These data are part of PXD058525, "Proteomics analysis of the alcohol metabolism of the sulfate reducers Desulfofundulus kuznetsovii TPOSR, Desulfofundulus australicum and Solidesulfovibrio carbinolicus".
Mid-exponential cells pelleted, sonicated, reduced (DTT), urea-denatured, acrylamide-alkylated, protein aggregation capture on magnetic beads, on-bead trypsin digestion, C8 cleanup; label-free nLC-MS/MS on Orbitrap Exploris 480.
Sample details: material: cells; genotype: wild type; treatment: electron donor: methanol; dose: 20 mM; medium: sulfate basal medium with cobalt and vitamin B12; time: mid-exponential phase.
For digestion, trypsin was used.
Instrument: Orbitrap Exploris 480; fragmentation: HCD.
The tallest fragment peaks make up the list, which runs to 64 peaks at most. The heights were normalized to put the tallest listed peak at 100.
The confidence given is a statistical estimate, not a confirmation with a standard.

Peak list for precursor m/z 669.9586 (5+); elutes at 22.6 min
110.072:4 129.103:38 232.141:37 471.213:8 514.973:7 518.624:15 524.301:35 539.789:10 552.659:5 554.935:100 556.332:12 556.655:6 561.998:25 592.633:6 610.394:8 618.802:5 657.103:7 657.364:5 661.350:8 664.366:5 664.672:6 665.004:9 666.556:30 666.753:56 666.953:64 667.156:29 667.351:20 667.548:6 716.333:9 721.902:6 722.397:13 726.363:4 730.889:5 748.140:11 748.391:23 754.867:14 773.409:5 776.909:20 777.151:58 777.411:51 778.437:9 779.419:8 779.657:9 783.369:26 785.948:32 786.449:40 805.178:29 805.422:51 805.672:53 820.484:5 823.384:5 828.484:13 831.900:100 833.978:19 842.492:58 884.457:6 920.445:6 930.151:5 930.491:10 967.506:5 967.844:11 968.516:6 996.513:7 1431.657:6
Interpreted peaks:
y2 232.141
y6 722.397
y11^2 618.802
y13^2 726.363
y14^2 754.867
y15^2 783.369
y16^2 831.900
y16^3 554.935
y17^3 592.633
b9 968.516
b14^2 785.948
b14^3 524.301
b15^2 842.492
b15^3 561.998
b27^3 967.506
y16-NH3^2 823.384
b15-NH3^2 833.978
prec-NH3^5 666.556
Imm-H 110.072
prec-NH3^5 M+1 666.753
prec-NH3^5 M+2 666.953
prec-NH3^5 M+3 667.156
b14^2 M+1 786.449
b27^3 M+1 967.844
First choice: KIDAGERPTRPVLHLPGGSQGGREDYLVDGR (prob. 0.90)
Explained intensity: 56%; Bond coverage: 10 of 30; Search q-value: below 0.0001; Source protein: Multifunctional fusion protein (nuoD, A0A4P6I389)